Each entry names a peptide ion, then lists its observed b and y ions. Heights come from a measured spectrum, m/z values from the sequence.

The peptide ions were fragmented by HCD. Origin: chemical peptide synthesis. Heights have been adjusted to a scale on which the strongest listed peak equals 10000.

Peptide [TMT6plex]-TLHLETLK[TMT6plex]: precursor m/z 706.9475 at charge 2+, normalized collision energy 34
pk 331.2179 5698 [b1]
pk 376.2757 10000 [y1]
pk 444.3019 5098 [b2]
pk 489.3598 1899 [y2]
pk 581.3608 7202 [b3]
pk 590.4075 3799 [y3]
pk 694.4449 2300 [b4]
pk 719.4501 5498 [y4]
pk 823.4875 3501 [b5]
pk 832.5341 6401 [y5]
pk 924.5352 1100 [b6]
pk 969.5930 6001 [y6]
pk 1037.6193 1300 [b7]
pk 1082.6771 1801 [y7]

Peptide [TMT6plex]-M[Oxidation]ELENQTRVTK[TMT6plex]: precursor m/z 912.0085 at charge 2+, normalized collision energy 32
pk 376.2757 6699 [y1]
pk 377.2056 4199 [b1]
pk 477.3234 4299 [y2]
pk 506.2482 3799 [b2]
pk 538.3247 10000 [y7 2+]
pk 576.3918 3601 [y3]
pk 602.8460 1899 [y8 2+]
pk 624.3162 2700 [b8 2+]
pk 659.3880 8901 [y9 2+]
pk 723.9093 3401 [y10 2+]
pk 732.4929 2300 [y4]
pk 748.3749 4700 [b4]
pk 961.5992 3000 [y6]
pk 990.4764 1500 [b6]
pk 1075.6421 8999 [y7]
pk 1204.6847 3401 [y8]
pk 1317.7688 5498 [y9]
pk 1446.8114 5400 [y10]

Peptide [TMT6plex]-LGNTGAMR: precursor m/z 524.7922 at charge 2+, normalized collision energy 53
pk 175.1190 10000 [y1]
pk 306.1594 900 [y2]
pk 343.2543 3401 [b1]
pk 377.1966 400 [y3]
pk 400.2757 4900 [b2]
pk 434.2180 1300 [y4]
pk 514.3187 5098 [b3]
pk 535.2657 600 [y5]
pk 615.3663 1700 [b4]
pk 649.3086 200 [y6]
pk 672.3878 3999 [b5]
pk 706.3301 900 [y7]
pk 743.4249 300 [b6]

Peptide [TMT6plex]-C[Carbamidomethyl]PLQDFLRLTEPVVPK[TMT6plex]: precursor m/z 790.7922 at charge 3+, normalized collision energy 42
pk 237.1679 100 [y2 2+]
pk 376.2757 2100 [y1]
pk 390.2009 4600 [b1]
pk 473.3285 10000 [y2]
pk 487.2536 300 [b2]
pk 600.3377 800 [b3]
pk 630.3420 300 [b8 2+]
pk 671.4653 100 [y4]
pk 728.3962 600 [b4]
pk 737.4079 200 [b10 2+]
pk 764.4766 600 [y11 2+]
pk 768.5181 700 [y5]
pk 801.9292 500 [b11 2+]
pk 843.4232 1801 [b5]
pk 850.4556 400 [b12 2+]
pk 899.9898 300 [b13 2+]
pk 990.4916 500 [b6]
pk 991.0878 400 [y15 2+]
pk 1103.5757 200 [b7]

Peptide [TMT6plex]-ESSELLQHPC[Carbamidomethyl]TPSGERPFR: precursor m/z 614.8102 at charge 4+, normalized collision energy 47
pk 175.1190 2800 [y1]
pk 288.1743 200 [y4 2+]
pk 322.1874 100 [y2]
pk 359.2128 1899 [b1]
pk 381.2063 100 [y6 2+]
pk 419.2401 1899 [y3]
pk 446.2448 1200 [b2]
pk 473.2487 1000 [y8 2+]
pk 523.7725 400 [y9 2+]
pk 533.2769 2100 [b3]
pk 575.3412 400 [y4]
pk 603.7878 900 [y10 2+]
pk 652.3142 1400 [y11 2+]
pk 662.3195 10000 [b4]
pk 704.3839 200 [y5]
pk 775.4035 4600 [b5]
pk 848.4373 200 [y7]
pk 888.4876 1300 [b6]
pk 945.4901 400 [y8]
pk 1016.5461 400 [b7]
pk 1046.5377 200 [y9]

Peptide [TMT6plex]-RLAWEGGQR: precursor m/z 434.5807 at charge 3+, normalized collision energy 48
pk 175.1190 10000 [y1]
pk 193.6393 5098 [b1 2+]
pk 250.1813 600 [b2 2+]
pk 285.6999 1000 [b3 2+]
pk 303.1775 500 [y2]
pk 360.1990 1000 [y3]
pk 378.7395 800 [b4 2+]
pk 386.2713 1400 [b1]
pk 417.2205 6602 [y4]
pk 443.2608 1801 [b5 2+]
pk 471.7716 1000 [b6 2+]
pk 499.3554 400 [b2]
pk 500.2823 200 [b7 2+]
pk 546.2631 2900 [y5]
pk 570.3925 700 [b3]
pk 732.3423 600 [y6]
pk 756.4718 200 [b4]
pk 803.3795 500 [y7]
pk 916.4636 200 [y8]

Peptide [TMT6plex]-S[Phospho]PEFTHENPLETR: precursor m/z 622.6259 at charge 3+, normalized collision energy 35
pk 175.1190 2600 [y1]
pk 276.1666 7500 [y2]
pk 308.1767 800 [y5 2+]
pk 397.1686 5000 [b1]
pk 405.2092 1100 [y3]
pk 498.2489 2800 [y8 2+]
pk 504.7231 1899 [b6 2+]
pk 518.2933 1000 [y4]
pk 548.7727 500 [y9 2+]
pk 569.2444 2300 [b7 2+]
pk 615.3461 10000 [y5]
pk 623.2639 2800 [b3]
pk 626.2659 2400 [b8 2+]
pk 674.7922 600 [b9 2+]
pk 729.3890 7402 [y6]
pk 735.3546 700 [y12 2+]
pk 770.3323 1801 [b4]
pk 795.8556 200 [b11 2+]
pk 858.4316 5498 [y7]
pk 871.3800 500 [b5]
pk 995.4905 1500 [y8]
pk 1096.5382 500 [y9]
pk 1243.6066 200 [y10]

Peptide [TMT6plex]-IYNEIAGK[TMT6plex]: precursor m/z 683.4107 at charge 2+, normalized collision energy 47
pk 343.2543 10000 [b1]
pk 376.2757 3101 [y1]
pk 433.2972 4700 [y2]
pk 504.3343 5698 [y3]
pk 506.3176 3301 [b2]
pk 617.4184 1899 [y4]
pk 620.3605 4399 [b3]
pk 746.4610 800 [y5]
pk 749.4031 5498 [b4]
pk 860.5039 500 [y6]
pk 862.4872 1000 [b5]
pk 933.5243 500 [b6]
pk 1023.5672 300 [y7]

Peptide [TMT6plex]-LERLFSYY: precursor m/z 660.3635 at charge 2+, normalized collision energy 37
pk 182.0812 10000 [y1]
pk 343.2543 5884 [b1]
pk 345.1445 8237 [y2]
pk 371.2447 1765 [b4 2+]
pk 444.7789 3530 [b5 2+]
pk 472.2969 6470 [b2]
pk 488.2949 8530 [b6 2+]
pk 569.8265 5884 [b7 2+]
pk 628.3979 3235 [b3]
pk 741.4821 1177 [b4]
pk 848.4301 7061 [y6]
pk 888.5505 1765 [b5]
pk 975.5825 3235 [b6]
pk 977.4727 5586 [y7]

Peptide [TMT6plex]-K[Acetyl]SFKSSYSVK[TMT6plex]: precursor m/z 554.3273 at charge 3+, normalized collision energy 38
pk 376.2757 9600 [y1]
pk 381.7392 2100 [b4 2+]
pk 400.2757 400 [b1]
pk 425.2552 600 [b5 2+]
pk 468.7712 300 [b6 2+]
pk 475.3441 4299 [y2]
pk 487.3078 500 [b2]
pk 562.3762 10000 [y3]
pk 634.3762 600 [b3]
pk 725.4395 4700 [y4]
pk 762.4711 600 [b4]
pk 812.4716 1899 [y5]
pk 849.5032 200 [b5]
pk 899.5035 1801 [y6]
pk 936.5352 300 [b6]

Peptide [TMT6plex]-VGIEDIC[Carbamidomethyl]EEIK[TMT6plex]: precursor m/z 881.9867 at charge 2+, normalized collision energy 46
pk 329.2386 5898 [b1]
pk 376.2757 6001 [y1]
pk 386.2601 9302 [b2]
pk 489.3598 2700 [y2]
pk 499.3441 3000 [b3]
pk 618.4024 1000 [y3]
pk 628.3867 2300 [b4]
pk 743.4137 10000 [b5]
pk 747.4450 500 [y4]
pk 856.4977 900 [b6]
pk 907.4756 700 [y5]
pk 1016.5284 600 [b7]
pk 1020.5597 300 [y6]
pk 1145.5710 500 [b8]
pk 1274.6135 300 [b9]

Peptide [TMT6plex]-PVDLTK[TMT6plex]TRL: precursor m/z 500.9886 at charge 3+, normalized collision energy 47
pk 132.1019 800 [y1]
pk 288.2030 600 [y2]
pk 327.2230 400 [b1]
pk 389.2507 600 [y3]
pk 424.2818 4900 [y5 2+]
pk 426.2914 2400 [b2]
pk 480.8238 1801 [y6 2+]
pk 538.3373 300 [y7 2+]
pk 541.3184 10000 [b3]
pk 556.8576 700 [b6 2+]
pk 654.4024 1100 [b4]
pk 755.4501 500 [b5]
pk 847.5563 700 [y5]
pk 960.6403 300 [y6]
pk 1075.6672 900 [y7]
pk 1174.7357 400 [y8]